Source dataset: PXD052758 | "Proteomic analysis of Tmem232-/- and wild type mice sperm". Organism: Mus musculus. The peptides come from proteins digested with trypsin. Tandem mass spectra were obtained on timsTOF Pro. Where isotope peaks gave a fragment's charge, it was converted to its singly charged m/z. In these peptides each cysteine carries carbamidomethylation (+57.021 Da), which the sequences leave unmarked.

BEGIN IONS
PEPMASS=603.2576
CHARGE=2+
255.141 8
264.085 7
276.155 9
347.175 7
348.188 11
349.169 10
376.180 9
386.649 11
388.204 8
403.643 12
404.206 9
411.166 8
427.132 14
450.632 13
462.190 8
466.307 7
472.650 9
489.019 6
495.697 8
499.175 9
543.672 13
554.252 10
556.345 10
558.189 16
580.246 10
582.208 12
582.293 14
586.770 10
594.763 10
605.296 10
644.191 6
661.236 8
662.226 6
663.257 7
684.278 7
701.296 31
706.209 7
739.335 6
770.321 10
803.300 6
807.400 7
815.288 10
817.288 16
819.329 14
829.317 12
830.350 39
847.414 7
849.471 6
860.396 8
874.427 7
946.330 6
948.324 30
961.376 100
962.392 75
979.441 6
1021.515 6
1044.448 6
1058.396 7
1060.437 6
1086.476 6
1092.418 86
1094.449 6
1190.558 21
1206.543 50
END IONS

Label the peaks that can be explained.
276.16: y2, 404.21: y3, 427.13: internal ECH, 684.28: y5-NH3, 701.30: y5, 830.35: y6, 961.38: y7, 1092.42: y8

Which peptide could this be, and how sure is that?
#1 IMMECHQEK 0.99

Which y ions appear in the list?
y2, y3, y5, y6, y7 and y8.